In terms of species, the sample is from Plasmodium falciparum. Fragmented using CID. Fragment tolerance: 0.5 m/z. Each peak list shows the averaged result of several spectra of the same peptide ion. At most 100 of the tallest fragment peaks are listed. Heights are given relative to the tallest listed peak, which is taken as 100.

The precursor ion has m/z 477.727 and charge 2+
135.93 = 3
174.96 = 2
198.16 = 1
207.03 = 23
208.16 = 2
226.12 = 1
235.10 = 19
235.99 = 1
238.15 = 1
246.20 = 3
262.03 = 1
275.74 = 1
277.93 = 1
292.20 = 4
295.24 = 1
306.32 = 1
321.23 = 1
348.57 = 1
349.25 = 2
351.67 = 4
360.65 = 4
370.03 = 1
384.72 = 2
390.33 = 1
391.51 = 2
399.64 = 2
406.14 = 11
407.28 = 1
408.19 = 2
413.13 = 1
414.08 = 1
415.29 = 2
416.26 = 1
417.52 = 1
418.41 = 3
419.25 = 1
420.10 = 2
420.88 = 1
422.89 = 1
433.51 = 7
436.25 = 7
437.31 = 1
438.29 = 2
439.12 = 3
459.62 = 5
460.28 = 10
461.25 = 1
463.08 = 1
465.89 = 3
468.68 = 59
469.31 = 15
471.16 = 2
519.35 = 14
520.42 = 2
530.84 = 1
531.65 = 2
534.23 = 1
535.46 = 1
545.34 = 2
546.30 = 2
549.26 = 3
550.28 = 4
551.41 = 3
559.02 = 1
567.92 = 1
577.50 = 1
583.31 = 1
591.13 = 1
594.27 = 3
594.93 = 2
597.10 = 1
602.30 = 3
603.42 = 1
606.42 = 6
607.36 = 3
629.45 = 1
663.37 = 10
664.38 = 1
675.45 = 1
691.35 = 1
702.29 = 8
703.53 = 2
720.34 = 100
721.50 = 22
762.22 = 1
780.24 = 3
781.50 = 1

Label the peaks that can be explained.
246.20: y2 | 406.14: y3 | 519.35: y4 | 606.42: y5 | 663.37: y6 | 720.34: y7 | 360.65: y7(2+) | 235.10: b2 | 292.20: b3 | 436.25: b5 | 549.26: b6 | 780.24: b8 | 702.29: y7-18 | 207.03: a2 | 468.68: p-18(2+) | 407.28: y3 iso1 | 437.31: b5 iso1 | 520.42: y4 iso1 | 664.38: y6 iso1 | 721.50: y7 iso1

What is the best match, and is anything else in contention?
1. AYGGSIC[Carbamidomethyl]AR (almost certain, 99%)